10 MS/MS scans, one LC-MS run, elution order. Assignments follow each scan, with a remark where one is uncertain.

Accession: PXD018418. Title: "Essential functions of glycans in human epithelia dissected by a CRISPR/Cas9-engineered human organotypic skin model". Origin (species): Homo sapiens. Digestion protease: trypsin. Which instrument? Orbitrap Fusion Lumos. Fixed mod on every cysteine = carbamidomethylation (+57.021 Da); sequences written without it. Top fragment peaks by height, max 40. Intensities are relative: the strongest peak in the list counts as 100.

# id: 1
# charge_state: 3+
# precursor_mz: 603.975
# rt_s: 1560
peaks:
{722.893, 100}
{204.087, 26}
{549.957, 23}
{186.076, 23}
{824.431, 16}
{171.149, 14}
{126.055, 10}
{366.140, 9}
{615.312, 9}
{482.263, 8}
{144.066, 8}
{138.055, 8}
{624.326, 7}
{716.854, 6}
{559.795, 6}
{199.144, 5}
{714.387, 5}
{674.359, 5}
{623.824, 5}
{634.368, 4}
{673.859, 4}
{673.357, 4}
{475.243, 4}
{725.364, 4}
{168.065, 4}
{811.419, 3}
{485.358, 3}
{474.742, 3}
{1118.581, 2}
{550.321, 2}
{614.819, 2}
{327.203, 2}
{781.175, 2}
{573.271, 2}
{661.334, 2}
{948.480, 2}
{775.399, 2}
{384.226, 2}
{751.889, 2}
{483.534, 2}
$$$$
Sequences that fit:
  VVQGLHHGVS[+365.1322]QAGR: 0.90
PTMs: O-linked sugar of composition HexNAc1Hex1 on S10
Chemical formula: C75H124N24O28
Peaks accounted for: ox HexNAc fragment (138.055); ox HexNAc fragment (144.066); ox HexNAc-2H2O (168.065); a2 (171.149); ox HexNAc-H2O (186.076); b2 (199.144); ox HexNAc (204.087); b3 (327.203); ox HexHexNAc (366.140); b4 (384.226); y9++ (474.742); Y0+++ (482.263); Y1+++ (549.957); y11++ (559.795); y12-H2O++ (614.819); y12-NH3++ (615.312); y12++ (623.824); b6 (634.368); y13++ (673.357); y13++ M+1 (673.859); y7 (674.359); Y0++ (722.893); y8 (811.419); Y1++ (824.431); y9 (948.480); y11 (1118.581)

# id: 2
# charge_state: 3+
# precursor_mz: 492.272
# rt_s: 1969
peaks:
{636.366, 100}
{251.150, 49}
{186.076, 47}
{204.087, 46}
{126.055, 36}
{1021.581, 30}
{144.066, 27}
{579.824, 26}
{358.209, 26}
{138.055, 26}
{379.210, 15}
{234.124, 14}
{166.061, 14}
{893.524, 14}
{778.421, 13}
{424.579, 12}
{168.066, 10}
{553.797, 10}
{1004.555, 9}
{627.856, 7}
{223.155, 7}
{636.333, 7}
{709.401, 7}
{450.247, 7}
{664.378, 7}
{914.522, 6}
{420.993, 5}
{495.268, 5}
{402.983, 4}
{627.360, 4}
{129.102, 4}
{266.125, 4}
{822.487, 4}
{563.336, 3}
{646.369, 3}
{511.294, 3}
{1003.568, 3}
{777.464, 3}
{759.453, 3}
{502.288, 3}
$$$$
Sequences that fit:
  IHQAIT[+203.0794]LHPNK: 0.90
PTMs: O-linked sugar of composition HexNAc1 on T6
Chemical formula: C65H107N19O20
Peaks accounted for: y1-H2O (129.102); ox HexNAc fragment (138.055); ox HexNAc fragment (144.066); ox HexNAc-2H2O (168.066); ox HexNAc-H2O (186.076); ox HexNAc (204.087); a2 (223.155); b2 (251.150); int HQ (266.125); y3 (358.209); b3 (379.210); Y0+++ (424.579); b4 (450.247); y4 (495.268); y9-H2O++ (502.288); y9++ (511.294); b5 (563.336); y10++ (579.824); Y0++ (636.366); b6-H2O (646.369); b6 (664.378); y6 (709.401); b7-H2O (759.453); b7 (777.464); y7 (822.487); y8 (893.524); b8 (914.522); y9-H2O (1003.568); y9-NH3 (1004.555); y9 (1021.581)

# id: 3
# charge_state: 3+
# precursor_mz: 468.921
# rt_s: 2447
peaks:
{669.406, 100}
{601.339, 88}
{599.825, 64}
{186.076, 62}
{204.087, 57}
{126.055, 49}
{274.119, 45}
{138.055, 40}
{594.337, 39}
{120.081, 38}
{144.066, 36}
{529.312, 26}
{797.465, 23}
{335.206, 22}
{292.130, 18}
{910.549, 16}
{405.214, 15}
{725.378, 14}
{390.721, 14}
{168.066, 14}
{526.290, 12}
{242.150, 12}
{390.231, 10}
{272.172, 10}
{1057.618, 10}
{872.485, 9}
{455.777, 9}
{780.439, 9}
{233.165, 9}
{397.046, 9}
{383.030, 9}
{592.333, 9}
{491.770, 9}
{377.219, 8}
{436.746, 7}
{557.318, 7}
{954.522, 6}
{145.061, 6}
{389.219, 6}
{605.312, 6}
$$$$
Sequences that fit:
  GSFLQPTAKPR, carrying O-linked sugar of composition HexNAc1 (+203.079 Da) at an undetermined site: 0.90
Peaks accounted for: immonium F (120.081); ox HexNAc fragment (138.055); ox HexNAc fragment (144.066); b2 (145.061); ox HexNAc-2H2O (168.066); ox HexNAc-H2O (186.076); ox HexNAc (204.087); int LQ (242.150); y2 (272.172); b3-H2O (274.119); b3 (292.130); y6++ (335.206); a4 (377.219); int FLQ (389.219); y7-H2O++ (390.231); y7-NH3++ (390.721); b4 (405.214); y8++ (455.777); y9++ (529.312); Y0++ (601.339); y6 (669.406); y7-NH3 (780.439); y7 (797.465); y8 (910.549); y9 (1057.618)

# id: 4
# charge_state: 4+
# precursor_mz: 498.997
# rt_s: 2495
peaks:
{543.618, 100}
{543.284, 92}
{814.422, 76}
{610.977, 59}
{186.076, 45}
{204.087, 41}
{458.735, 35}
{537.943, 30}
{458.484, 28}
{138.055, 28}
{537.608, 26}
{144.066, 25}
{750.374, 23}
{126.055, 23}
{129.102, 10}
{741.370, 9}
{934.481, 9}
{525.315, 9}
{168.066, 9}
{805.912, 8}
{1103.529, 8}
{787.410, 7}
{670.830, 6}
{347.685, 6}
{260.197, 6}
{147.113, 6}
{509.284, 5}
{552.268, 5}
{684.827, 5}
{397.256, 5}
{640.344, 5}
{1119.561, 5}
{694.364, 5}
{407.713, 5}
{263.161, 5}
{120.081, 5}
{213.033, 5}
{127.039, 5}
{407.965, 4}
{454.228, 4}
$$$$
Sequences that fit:
  KGVS[+365.1322]HGQFFDQHLK: 0.90
PTMs: O-linked sugar of composition HexNAc1Hex1 on S4
Chemical formula: C88H133N23O30
Peaks accounted for: immonium F (120.081); y1-H2O (129.102); ox HexNAc fragment (138.055); ox HexNAc fragment (144.066); y1 (147.113); ox HexNAc-2H2O (168.066); ox HexNAc-H2O (186.076); ox HexNAc (204.087); y2 (260.197); y4++ (263.161); b7++ (347.685); y3 (397.256); Y0++++ (407.713); Y0++++ M+1 (407.965); Y1++++ (458.484); y7-H2O++ (458.735); b5 (509.284); y4 (525.315); Y0+++ (543.284); Y0+++ M+1 (543.618); b10++ (552.268); Y1+++ (610.977); y5 (640.344); b12++ (684.827); b7 (694.364); b13++ (741.370); y13++ (750.374); y6 (787.410); Y0++ (814.422); y7 (934.481); b10 (1103.529); y9 (1119.561)

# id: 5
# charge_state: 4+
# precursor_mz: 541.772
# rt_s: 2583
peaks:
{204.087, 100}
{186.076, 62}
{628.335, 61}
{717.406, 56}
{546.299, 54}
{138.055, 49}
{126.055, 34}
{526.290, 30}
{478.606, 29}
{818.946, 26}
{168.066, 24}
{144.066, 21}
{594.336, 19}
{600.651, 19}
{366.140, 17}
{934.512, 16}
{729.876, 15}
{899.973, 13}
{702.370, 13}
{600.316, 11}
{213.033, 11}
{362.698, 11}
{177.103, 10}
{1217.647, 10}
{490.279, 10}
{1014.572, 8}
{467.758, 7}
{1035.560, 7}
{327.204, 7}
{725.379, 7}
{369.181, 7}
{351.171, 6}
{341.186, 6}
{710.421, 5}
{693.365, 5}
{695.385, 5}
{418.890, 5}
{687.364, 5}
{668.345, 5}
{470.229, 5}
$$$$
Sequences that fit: no confident match

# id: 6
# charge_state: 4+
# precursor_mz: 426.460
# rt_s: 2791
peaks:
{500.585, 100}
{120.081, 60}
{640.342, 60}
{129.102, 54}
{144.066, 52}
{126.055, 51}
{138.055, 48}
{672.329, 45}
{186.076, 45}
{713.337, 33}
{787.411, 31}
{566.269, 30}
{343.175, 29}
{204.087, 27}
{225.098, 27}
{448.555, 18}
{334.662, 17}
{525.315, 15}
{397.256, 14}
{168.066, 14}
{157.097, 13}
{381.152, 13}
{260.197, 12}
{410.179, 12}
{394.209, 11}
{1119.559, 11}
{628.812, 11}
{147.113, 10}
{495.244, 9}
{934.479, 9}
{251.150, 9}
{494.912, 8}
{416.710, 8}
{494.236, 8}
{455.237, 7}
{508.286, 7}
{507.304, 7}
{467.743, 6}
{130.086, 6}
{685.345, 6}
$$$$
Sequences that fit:
  GVS[+203.0794]HGQFFDQHLK: 0.90
PTMs: O-linked sugar of composition HexNAc1 on S3
Chemical formula: C76H111N21O24
Peaks accounted for: immonium F (120.081); a2 (129.102); y1-NH3 (130.086); ox HexNAc fragment (138.055); ox HexNAc fragment (144.066); y1 (147.113); b2 (157.097); ox HexNAc-2H2O (168.066); ox HexNAc-H2O (186.076); ox HexNAc (204.087); int SH (225.098); int HL (251.150); y2 (260.197); int DQH (381.152); y6++ (394.209); y3 (397.256); int SHGQ (410.179); y11+++ (448.555); y7++ (467.743); int DQHL (494.236); Y0+++ (500.585); y4-H2O (507.304); y4-NH3 (508.286); y4 (525.315); b6 (566.269); y10++ (628.812); y5 (640.342); y11++ (672.329); a7 (685.345); b7 (713.337); y6 (787.411); y7 (934.479); y9 (1119.559)

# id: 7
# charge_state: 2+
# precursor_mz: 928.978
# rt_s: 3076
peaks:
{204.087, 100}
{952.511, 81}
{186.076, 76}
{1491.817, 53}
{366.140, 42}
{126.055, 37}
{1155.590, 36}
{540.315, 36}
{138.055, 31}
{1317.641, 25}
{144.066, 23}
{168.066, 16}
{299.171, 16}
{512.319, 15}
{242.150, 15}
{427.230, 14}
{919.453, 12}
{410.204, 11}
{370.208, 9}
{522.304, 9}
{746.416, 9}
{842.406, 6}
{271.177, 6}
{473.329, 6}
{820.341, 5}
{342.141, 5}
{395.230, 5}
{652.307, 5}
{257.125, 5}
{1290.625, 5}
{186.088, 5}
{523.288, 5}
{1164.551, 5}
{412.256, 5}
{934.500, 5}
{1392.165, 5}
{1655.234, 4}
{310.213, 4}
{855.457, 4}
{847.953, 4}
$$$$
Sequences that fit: no peptide assigned

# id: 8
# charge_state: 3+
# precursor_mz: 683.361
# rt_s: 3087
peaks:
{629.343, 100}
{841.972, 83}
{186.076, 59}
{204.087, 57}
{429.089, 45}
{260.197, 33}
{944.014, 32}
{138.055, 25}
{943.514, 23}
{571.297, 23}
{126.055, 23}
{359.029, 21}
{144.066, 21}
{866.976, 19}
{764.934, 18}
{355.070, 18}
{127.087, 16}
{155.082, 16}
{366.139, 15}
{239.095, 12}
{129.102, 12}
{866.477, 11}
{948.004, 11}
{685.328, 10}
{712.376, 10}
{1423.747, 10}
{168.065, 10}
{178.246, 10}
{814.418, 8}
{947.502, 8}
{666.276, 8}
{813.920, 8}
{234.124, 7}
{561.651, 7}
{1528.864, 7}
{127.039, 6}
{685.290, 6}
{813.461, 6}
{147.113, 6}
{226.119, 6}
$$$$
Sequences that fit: no confident match

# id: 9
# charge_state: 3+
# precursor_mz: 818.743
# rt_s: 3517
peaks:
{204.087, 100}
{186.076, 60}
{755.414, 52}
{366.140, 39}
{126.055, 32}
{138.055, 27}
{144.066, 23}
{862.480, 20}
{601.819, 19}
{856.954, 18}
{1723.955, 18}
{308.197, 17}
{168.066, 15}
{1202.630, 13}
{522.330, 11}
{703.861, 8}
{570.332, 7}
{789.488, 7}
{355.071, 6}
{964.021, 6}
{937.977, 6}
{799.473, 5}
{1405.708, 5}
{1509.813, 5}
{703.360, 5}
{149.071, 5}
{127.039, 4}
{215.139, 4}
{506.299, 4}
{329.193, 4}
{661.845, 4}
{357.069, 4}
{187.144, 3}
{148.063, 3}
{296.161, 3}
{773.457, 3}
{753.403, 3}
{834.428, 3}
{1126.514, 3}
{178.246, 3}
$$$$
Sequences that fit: no peptide assigned

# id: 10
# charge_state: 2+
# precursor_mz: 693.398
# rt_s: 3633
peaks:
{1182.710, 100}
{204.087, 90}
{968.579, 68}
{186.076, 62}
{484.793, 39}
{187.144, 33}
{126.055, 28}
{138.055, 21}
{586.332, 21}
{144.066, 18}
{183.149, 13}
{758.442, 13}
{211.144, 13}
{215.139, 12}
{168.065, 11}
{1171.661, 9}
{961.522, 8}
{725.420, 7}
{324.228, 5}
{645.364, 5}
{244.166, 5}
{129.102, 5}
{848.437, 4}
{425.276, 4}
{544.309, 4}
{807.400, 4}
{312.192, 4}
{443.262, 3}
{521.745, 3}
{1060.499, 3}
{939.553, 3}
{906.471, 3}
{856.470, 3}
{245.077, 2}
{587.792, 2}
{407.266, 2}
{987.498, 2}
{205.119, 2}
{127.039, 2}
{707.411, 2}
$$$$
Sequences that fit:
  TLPILTTQAPK and O-linked sugar of composition HexNAc1 (+203.079 Da), position not fixed by the fragments: 0.90
Peaks accounted for: y1-H2O (129.102); ox HexNAc fragment (138.055); ox HexNAc fragment (144.066); ox HexNAc-2H2O (168.065); int LP-CO (183.149); ox HexNAc-H2O (186.076); a2 (187.144); ox HexNAc (204.087); int LP (211.144); b2 (215.139); y2 (244.166); b3 (312.192); int LPI (324.228); b4-H2O (407.266); b4 (425.276); y4 (443.262); y9++ (484.793); y5 (544.309); y6 (645.364); y7 (758.442); b9 (939.553); y9 (968.579); Y0 (1182.710)